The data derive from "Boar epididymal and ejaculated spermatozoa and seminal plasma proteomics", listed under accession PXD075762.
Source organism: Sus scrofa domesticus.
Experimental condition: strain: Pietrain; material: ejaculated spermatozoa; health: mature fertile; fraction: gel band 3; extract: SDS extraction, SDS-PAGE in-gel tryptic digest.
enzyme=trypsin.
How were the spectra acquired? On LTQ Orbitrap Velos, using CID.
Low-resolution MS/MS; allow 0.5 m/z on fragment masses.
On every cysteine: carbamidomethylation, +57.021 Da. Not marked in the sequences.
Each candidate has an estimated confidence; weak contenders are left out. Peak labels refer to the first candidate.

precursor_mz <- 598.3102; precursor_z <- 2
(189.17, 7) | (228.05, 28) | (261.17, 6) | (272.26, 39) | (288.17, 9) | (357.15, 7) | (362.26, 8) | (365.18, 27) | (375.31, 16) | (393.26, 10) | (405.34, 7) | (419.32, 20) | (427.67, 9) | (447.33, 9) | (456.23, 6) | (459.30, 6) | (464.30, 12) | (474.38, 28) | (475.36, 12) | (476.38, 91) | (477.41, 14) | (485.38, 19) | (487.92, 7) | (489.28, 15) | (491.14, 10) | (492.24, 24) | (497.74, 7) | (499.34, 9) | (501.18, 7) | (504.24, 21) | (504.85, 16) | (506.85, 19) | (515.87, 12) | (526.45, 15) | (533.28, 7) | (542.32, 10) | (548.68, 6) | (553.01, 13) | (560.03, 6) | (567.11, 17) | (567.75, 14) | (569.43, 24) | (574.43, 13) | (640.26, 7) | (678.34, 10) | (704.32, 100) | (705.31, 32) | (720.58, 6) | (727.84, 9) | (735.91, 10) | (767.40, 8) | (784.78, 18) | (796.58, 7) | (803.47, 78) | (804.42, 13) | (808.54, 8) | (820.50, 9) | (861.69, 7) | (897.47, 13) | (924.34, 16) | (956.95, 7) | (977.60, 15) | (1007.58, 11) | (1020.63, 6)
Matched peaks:
  272.26 y2 +PR
  419.32 y3 +F
  476.38 y4 +G
  704.32 y6 +LD
  803.47 y7 +V
  1007.58 y9 +GF
  504.24 y9(2+)
  189.17 b2 +ST
  393.26 b4 +GF
  492.24 b5 +V
  720.58 b7 +LD
  924.34 b9 +GF
  459.30 y4-17
  228.05 b3-18
  375.31 b4-18
  474.38 b5-18
  365.18 a4
  475.36 b5-18 isotope
  477.41 y4 isotope
  705.31 y6 isotope
  804.42 y7 isotope
Top candidate: STGFVLDGFPR, probability 99%
Modified residues: none
Theoretical neutral mass: 1194.6033 Da
Intensity explained: 57%
Bond coverage: 6 of 10
Measured neutral mass: 1194.606 Da
Residues whose order the peaks leave open: S1-T2, G3-F4, L6-D7, P10-R11